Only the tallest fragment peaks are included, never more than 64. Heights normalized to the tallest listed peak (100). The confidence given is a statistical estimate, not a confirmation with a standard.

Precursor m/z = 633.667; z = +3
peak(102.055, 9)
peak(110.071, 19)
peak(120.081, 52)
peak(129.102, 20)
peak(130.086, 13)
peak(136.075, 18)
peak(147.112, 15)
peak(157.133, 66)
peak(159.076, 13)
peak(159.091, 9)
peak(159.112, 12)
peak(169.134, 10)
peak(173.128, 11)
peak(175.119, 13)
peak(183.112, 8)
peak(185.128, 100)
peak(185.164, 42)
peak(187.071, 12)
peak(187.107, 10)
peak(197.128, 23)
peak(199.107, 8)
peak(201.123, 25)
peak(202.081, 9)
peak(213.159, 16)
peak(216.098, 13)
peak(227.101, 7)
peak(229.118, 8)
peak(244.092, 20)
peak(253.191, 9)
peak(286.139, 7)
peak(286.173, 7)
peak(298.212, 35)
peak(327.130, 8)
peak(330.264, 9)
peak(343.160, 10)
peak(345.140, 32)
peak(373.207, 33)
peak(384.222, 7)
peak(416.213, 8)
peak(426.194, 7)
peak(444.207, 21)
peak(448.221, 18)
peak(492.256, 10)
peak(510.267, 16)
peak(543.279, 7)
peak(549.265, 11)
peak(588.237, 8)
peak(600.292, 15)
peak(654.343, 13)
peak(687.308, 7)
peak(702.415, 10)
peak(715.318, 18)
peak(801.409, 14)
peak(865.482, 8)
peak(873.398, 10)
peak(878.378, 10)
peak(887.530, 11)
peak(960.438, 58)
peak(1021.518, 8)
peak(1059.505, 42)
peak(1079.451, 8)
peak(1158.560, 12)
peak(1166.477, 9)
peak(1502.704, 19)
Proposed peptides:
- LALVTGGEVVSTFDHPEK | 0.99
Modifications: none
Calculated monoisotopic mass: 1897.9785 Da
Intensity explained: 69%
Bonds covered: 9 of 17
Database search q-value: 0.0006
Measured neutral mass: 1897.979 Da
Order not shown by the fragments: L1-A2, T5-V9, T12-D14, P16-E17
Peaks accounted for:
| m/z | ion |
|---|---|
| 185.13 | b2+ |
| 157.13 | a2+ |
| 960.44 | y8+ |
| 120.08 | immonium F |
| 185.16 | internal LV-CO |
| 1059.51 | y9+ |
| 298.21 | b3+ |
| 373.21 | y3+ |
| 345.14 | internal TGGE |
| 201.12 | internal VT |
| 129.10 | y1-H2O+ |
| 244.09 | internal GGE |
| 1502.70 | y14+ |
| 110.07 | immonium H |
| 213.16 | internal LV |
| 510.27 | y4+ |
| 147.11 | y1+ |
| 216.10 | internal TGG |
| 130.09 | y1-NH3+ |
| 159.08 | internal TG |
| 187.07 | internal GE |
| 173.13 | internal VT-CO |
| 873.40 | y7+ |
| 343.16 | internal GGEV |
| 187.11 | y3++ |
| 492.26 | y4-H2O+ |
| 102.06 | immonium E |
| 199.11 | internal PE-CO |
| 183.11 | internal VT-H2O |
| 229.12 | internal EV |
| 286.14 | internal GEV |
| 286.17 | internal VVS |
| 227.10 | internal PE |

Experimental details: The sample was obtained from Saccharomycopsis capsularis. Conditions of this sample: strain: Y-17639; genotype: wild type; material: cells; medium: YM agar; time: 24 days; condition: sporulation. Proteolysis: trypsin. Instrument used: Q Exactive. Where isotope peaks gave a fragment's charge, it was converted to its singly charged m/z.